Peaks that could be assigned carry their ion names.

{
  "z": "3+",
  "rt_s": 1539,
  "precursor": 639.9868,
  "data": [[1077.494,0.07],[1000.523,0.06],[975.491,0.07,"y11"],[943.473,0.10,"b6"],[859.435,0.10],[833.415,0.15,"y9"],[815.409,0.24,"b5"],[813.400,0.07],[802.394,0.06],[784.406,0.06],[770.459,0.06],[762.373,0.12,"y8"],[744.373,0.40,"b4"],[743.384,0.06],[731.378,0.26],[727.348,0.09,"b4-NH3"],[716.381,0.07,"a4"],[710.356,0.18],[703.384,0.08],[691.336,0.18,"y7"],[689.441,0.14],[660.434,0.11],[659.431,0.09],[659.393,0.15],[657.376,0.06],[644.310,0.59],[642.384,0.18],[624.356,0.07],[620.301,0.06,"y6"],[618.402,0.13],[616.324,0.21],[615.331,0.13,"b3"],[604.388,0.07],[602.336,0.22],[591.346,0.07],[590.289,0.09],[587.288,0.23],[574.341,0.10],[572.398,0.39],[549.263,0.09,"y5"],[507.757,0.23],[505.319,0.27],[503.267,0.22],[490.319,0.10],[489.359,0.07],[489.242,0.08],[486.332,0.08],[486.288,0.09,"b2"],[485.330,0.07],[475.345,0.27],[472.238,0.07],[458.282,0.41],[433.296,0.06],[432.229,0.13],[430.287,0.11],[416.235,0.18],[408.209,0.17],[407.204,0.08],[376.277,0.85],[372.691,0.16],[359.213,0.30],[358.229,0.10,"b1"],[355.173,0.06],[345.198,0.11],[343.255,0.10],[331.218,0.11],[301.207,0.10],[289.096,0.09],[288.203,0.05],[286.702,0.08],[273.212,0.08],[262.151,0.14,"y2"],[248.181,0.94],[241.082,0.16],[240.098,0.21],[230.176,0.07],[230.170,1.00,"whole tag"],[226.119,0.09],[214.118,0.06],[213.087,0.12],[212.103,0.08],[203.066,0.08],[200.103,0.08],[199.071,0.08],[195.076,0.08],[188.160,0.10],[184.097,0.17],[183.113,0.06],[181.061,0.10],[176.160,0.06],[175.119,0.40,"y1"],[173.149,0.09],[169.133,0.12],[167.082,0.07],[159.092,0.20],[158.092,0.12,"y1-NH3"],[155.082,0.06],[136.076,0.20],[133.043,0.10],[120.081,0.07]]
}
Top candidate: [+229.1629]-QQEEAQAAAAAASAESR (99%)
Modifications: a TMT 6/10/11-plex tag on the N-terminus; Chemical formula: C74[13C]4H129N24[15N]O31; Calculated mass: 1916.9391 Da; Precursor mass error: -0.3 ppm; Bond coverage: 13 of 16; Precursor neutral mass: 1916.939 Da; Order not fixed by the main ion series: S13-E15
Probably mixed in: [+229.1629]-ADSVEQQDGAALEK[+229.1629] (3+), giving y1 376.277, b2 416.235, b3 503.267, y2 505.319, b4 602.336, y3 618.402, y4 689.441, b5 731.378, b6 859.435

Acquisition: The sample is from Rattus norvegicus. The sample: material: whole brain. Cleaved with trypsin. Spectra were recorded on Orbitrap Fusion using HCD fragmentation.